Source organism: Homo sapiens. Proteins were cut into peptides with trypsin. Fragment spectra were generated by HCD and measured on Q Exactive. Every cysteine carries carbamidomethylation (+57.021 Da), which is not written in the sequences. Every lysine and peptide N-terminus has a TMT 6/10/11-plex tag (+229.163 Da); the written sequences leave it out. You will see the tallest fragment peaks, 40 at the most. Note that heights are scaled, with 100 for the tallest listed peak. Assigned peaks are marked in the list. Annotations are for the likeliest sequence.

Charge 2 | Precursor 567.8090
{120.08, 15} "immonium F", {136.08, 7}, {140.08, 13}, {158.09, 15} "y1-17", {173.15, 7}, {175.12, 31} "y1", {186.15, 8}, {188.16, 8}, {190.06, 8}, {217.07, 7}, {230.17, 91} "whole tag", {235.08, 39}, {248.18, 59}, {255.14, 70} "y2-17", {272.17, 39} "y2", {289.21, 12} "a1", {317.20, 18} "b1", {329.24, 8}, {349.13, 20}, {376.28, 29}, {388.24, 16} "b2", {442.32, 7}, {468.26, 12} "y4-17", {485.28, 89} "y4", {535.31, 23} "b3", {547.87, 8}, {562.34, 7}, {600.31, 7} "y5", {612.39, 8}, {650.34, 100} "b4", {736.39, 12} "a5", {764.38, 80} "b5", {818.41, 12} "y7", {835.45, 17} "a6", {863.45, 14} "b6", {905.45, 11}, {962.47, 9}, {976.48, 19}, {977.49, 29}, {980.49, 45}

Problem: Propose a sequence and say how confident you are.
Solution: SAFDNVPR
Conf.: 99%

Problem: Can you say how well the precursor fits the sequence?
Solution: The calculated value is m/z 567.8089, and the resulting error is +0.2 ppm.

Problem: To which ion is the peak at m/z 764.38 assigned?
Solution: The ion observed at m/z 764.38 is b5. It represents the first 5 residues (SAFDN), charge 1+.

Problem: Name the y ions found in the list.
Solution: y1, y2, y4, y5 and y7.